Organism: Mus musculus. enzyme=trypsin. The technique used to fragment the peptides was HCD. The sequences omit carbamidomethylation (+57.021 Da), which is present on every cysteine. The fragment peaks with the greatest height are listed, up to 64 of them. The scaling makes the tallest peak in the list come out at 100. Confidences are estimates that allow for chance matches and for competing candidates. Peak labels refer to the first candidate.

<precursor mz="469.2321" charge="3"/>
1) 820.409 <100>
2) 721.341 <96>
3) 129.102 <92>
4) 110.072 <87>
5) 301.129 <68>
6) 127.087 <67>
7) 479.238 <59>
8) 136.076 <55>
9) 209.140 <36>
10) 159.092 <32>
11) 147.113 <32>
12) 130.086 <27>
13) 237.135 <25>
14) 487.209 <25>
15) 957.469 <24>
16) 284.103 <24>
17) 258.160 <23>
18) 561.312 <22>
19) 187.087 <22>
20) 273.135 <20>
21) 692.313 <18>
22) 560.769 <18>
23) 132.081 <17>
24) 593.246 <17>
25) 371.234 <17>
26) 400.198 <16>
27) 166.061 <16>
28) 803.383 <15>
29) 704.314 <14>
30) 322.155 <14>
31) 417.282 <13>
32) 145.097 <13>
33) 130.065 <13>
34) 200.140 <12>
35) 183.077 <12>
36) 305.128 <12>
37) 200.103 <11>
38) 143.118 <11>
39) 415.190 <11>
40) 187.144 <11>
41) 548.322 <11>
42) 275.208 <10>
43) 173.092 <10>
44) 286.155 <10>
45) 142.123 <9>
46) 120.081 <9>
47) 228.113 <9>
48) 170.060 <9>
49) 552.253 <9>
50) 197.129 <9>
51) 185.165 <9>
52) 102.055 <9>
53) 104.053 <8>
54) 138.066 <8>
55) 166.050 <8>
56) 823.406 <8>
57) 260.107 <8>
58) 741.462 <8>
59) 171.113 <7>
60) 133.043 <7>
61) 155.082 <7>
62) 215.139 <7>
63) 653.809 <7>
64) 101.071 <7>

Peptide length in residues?
11 amino acid residues.

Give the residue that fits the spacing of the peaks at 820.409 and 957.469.
The residue matching the gap of 137.060 is histidine (H), residue mass 137.059.

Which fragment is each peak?
147.113 y1 +K | 561.312 y5 | 721.341 y6 +C | 820.409 y7 +V | 957.469 y8 +H | 479.238 y8++ | 560.769 y9++ +Y | 653.809 y10++ +W | 286.155 b2 +VW | 129.102 y1-H2O | 130.086 y1-NH3 | 704.314 y6-NH3 | 803.383 y7-NH3 | 552.253 y9-NH3++ | 258.160 a2 | 209.140 int(HV-CO) | 237.135 int(HV) | 260.107 int(VC) | 273.135 int(YH-CO) | 301.129 int(YH) | 400.198 int(YHV) | 487.209 int(WYH) | 110.072 Imm-H | 133.043 Imm-C(cam) | 136.076 Imm-Y | 159.092 Imm-W

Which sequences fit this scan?
VWYHVCSNRGK
Confidence in the match: secure, 99%